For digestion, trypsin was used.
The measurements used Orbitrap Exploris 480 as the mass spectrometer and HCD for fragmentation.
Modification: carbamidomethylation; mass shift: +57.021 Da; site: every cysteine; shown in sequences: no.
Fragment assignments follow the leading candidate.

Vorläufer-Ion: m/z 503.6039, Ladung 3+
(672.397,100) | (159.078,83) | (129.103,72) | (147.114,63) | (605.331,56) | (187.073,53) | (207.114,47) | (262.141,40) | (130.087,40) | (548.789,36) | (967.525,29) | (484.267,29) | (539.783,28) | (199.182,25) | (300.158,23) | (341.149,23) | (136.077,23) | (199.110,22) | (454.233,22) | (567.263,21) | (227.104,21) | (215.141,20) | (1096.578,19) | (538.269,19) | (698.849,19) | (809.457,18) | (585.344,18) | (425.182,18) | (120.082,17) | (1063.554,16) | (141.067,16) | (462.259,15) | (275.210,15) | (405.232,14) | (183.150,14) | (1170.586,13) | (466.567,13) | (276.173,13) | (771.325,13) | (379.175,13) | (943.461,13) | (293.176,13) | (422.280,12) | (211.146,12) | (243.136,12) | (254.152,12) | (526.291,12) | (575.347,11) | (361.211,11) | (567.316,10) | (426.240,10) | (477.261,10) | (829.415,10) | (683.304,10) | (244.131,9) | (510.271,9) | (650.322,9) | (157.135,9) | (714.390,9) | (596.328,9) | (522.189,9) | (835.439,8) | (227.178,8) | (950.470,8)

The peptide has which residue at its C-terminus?
Lysine, written K.

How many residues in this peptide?
Length: 14 residues.

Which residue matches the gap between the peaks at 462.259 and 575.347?
The difference is 113.088, which corresponds to leucine or isoleucine (L/I), residue mass 113.084.

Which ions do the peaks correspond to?
147.114  y1
262.141  y2
361.211  y3
462.259  y4
575.347  y5
672.397  y6
809.457  y7
405.232  y7++
967.525  y9
484.267  y9++
1096.578  y10
548.789  y10++
605.331  y11++
187.073  b2
300.158  b3
129.103  y1-H2O
130.087  y1-NH3
244.131  y2-H2O
539.783  y10-H2O++
596.328  y11-H2O++
159.078  a2
183.150  int PI-CO
199.182  int IL-CO
211.146  int PI
215.141  int IT
227.178  int IL
243.136  int LE
425.182  int EGTH
526.291  int PITVD

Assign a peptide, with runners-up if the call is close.
DAILEGTHPITVDK
Confidence: very strong, 99%

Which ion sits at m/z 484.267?
m/z 484.267 is identified as y9++, representing the last 9 residues (GTHPITVDK), charge 2+.